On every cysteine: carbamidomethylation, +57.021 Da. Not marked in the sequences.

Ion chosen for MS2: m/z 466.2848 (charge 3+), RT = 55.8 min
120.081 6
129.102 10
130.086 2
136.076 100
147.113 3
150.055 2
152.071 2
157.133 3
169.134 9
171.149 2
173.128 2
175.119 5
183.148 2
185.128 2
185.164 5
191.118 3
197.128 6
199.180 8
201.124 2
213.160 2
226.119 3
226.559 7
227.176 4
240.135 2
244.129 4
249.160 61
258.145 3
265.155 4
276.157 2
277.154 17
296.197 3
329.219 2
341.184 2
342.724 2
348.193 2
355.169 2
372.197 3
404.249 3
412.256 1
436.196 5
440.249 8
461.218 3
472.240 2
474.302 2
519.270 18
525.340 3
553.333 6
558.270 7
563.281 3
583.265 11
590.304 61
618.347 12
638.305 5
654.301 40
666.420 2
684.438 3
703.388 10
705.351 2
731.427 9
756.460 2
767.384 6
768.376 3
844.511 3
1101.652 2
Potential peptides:
1) PVVSGILLVDKEK	0.99
Mods: none
Chemical formula: C64H113N15O19
Cleavages seen: 10 of 12
Taxon: Fervidobacterium pennivorans
Measured neutral mass: 1395.833 Da
Peaks accounted for: y_1-H2O = 129.102 | y_1-NH3 = 130.086 | y_1 = 147.113 | a_2 = 169.134 | b_2 = 197.128 | y_2-H2O = 258.145 | y_2 = 276.157 | b_3 = 296.197 | y_3 = 404.249 | a_5 = 412.256 | b_5 = 440.249 | y_4 = 519.270 | a_6 = 525.340 | b_6 = 553.333 | y_5 = 618.347 | b_7 = 666.420 | y_6 = 731.427 | y_7 = 844.511 | y_10 = 1101.652
Probable co-eluting peptide: YLAFNM(+15.99)R, charge 2, m/z 465.73; its peaks: y_1 = 175.119 | b_2 = 277.154 | b_3 = 348.193 | y_3 = 436.196 | y_4 = 583.265 | y_5 = 654.301 | y_6 = 767.384

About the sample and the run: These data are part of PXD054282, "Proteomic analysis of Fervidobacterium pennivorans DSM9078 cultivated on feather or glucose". This one is from Fervidobacterium pennivorans DSM 9078. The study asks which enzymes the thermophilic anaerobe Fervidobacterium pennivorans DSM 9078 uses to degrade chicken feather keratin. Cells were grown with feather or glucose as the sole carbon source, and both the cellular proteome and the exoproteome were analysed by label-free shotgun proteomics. Sample details: strain: DSM 9078; genome: CP003260. enzyme=trypsin. The experiment used Orbitrap Exploris 480 as its mass spectrometer.